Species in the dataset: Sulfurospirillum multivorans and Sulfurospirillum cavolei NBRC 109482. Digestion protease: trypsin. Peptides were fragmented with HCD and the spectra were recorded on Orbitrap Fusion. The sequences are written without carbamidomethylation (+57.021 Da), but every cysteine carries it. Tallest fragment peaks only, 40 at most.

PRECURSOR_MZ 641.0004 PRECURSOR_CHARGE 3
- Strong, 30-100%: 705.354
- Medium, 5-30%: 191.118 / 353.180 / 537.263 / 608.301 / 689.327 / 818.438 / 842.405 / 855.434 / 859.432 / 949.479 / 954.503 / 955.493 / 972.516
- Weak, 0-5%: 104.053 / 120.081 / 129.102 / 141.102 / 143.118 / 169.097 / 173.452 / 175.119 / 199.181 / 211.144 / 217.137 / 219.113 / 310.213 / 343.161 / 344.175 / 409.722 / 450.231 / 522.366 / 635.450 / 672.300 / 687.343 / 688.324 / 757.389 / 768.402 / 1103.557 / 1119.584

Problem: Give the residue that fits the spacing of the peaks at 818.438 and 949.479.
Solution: The two peaks differ by 131.041; this matches methionine (M), residue mass 131.040.

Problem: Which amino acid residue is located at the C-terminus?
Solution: Arginine, written R.

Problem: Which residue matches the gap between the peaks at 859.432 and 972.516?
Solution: It works out to 113.084, which fits leucine or isoleucine (L/I) (residue mass 113.084).

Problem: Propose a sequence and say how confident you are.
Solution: AFQDNLLGIMLPASTSSR
Est. probability: 99%

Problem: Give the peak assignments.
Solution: y7 705.354, y7 2+ 353.180, y5 537.263, y6 608.301, y8 818.438, b8-NH3 842.405, y9 949.479, b8 859.432, b9 972.516, b9-NH3 955.493, b9-H2O 954.503, a2 191.118, b6 689.327, PA internal 169.097, PA-CO internal 141.102, y11 1119.584, y7-H2O 687.343, imm F 120.081, imm M 104.053, y7-H2O 2+ 344.175, y4 450.231, b6-NH3 672.300, y1 175.119, b10 1103.557, b2 219.113, DNL internal 343.161, LP internal 211.144, y7-NH3 688.324, y8 2+ 409.722

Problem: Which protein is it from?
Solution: NH(3)-dependent NAD(+) synthetase (nadE, A0AA86AMJ9, Sulfurospirillum multivorans), residues 47 to 64.

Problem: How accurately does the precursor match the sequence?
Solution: The expected m/z is 640.9998, making the error +1.0 ppm.

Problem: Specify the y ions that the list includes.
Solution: y1, y4, y5, y6, y7, y8, y9 and y11.

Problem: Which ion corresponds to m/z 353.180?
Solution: You are looking at y7 2+ at m/z 353.180, which corresponds to the last 7 residues (PASTSSR), charge 2+.